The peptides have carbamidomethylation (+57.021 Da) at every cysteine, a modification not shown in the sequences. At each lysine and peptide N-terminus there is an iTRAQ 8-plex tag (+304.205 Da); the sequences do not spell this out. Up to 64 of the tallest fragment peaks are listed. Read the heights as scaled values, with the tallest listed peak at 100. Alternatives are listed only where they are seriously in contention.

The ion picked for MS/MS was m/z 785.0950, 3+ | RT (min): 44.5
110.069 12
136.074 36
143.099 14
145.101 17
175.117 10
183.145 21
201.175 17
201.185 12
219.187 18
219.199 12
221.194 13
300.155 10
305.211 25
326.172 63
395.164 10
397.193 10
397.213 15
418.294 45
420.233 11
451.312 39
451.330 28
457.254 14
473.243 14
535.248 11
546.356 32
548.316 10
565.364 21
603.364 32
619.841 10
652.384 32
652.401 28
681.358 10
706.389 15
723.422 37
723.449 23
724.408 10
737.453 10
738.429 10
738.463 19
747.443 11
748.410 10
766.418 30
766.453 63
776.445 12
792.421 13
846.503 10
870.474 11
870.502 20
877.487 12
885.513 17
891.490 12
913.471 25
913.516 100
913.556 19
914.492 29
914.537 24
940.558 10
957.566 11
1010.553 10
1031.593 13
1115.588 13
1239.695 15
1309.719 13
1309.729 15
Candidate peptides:
#1 LQGYFPIDASSFASNK	confident
Elemental formula: C94[13C]14H165N25[15N]2O31 | Monoisotopic mass: 2352.2575 Da | Share of listed intensity explained: 45% | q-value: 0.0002 | Neutral mass: 2352.263 Da
What each peak is:
110.069 12 n/a
136.074 36 Y immonium
143.099 14 n/a
145.101 17 n/a
175.117 10 n/a
183.145 21 n/a
201.175 17 n/a
201.185 12 n/a
219.187 18 n/a
219.199 12 n/a
221.194 13 n/a
300.155 10 int IDA
305.211 25 tag ion
326.172 63 int PID
395.164 10 n/a
397.193 10 n/a
397.213 15 n/a
418.294 45 b1
420.233 11 n/a
451.312 39 y1
451.330 28 n/a
457.254 14 n/a
473.243 14 int FPID
535.248 11 n/a
546.356 32 b2
548.316 10 n/a
565.364 21 y2
603.364 32 n/a
619.841 10 n/a
652.384 32 n/a
652.401 28 y3
681.358 10 n/a
706.389 15 n/a
723.422 37 y4
723.449 23 n/a
724.408 10 n/a
737.453 10 n/a
738.429 10 n/a
738.463 19 n/a
747.443 11 n/a
748.410 10 n/a
766.418 30 n/a
766.453 63 b4
776.445 12 n/a
792.421 13 n/a
846.503 10 n/a
870.474 11 n/a
870.502 20 y5
877.487 12 n/a
885.513 17 a5
891.490 12 n/a
913.471 25 n/a
913.516 100 b5
913.556 19 n/a
914.492 29 n/a
914.537 24 n/a
940.558 10 n/a
957.566 11 n/a
1010.553 10 b6
1031.593 13 n/a
1115.588 13 y8
1239.695 15 n/a
1309.719 13 b9
1309.729 15 n/a

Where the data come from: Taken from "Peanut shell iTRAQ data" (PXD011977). Source species: Arachis hypogaea. Recorded for this sample: run type: fraction series; material: shell; extract: high-pH reversed-phase peptide fraction; itraq channels: mixed treatment conditions. Enzymatic digestion was performed using trypsin. The experiment used TripleTOF 5600 as its mass spectrometer.